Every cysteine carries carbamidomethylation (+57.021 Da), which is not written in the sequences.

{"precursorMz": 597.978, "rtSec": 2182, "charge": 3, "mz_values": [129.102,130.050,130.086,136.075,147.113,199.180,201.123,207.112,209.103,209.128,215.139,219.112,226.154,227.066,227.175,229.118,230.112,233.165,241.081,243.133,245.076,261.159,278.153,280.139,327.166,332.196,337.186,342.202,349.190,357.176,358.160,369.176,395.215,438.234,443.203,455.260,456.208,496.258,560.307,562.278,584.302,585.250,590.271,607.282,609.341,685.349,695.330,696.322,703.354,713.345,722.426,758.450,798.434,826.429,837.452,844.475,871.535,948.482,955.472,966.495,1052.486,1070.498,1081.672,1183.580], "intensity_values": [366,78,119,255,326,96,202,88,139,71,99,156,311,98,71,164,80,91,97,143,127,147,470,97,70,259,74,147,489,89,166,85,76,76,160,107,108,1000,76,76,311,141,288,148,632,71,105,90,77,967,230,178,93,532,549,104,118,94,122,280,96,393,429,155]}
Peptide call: KPTQEELEDLIFAMK - very strong, 99%
Chemical formula: C80H130N18O26S | Calculated mass: 1790.9124 Da | Matched intensity: 80% | Source protein: Bifunctional purine biosynthesis protein PurH (purH, A3DEU9) | Protein's organism: Acetivibrio thermocellus
Peak assignments: 129.102 y1-18; 130.086 y1-17; 147.113 y1; 199.180 internal LI-28; 201.123 internal DL-28; 209.128 b2-17; 215.139 internal EL-28; 219.112 internal FA; 226.154 b2; 227.066 internal ED-18; 227.175 internal LI; 229.118 internal DL; 230.112 internal TQ; 233.165 internal IF-28; 243.133 internal EL; 245.076 internal ED; 261.159 internal IF; 278.153 y2; 327.166 internal PTQ; 332.196 internal IFA; 342.202 internal DLI; 349.190 y3; 357.176 b6^2; 358.160 internal LED; 438.234 b4-17; 455.260 b4; 456.208 internal PTQE; 496.258 y4; 584.302 b5; 585.250 internal PTQEE; 609.341 y5; 685.349 a6; 695.330 b6-18; 696.322 b6-17; 713.345 b6; 722.426 y6; 798.434 a7; 826.429 b7; 837.452 y7; 948.482 y8-18; 955.472 b8; 966.495 y8; 1052.486 b9-18; 1070.498 b9; 1183.580 b10

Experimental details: Conditions of this sample: organism: SEM1b microbial consortium (Ruminiclostridium thermocellum, Coprothermobacter proteolyticus, Methanothermobacter thermautotrophicus and others); material: cells from culture; medium: spruce cellulose medium; time: 18 h. Protease: trypsin. Recorded with HCD fragmentation (instrument: Q Exactive).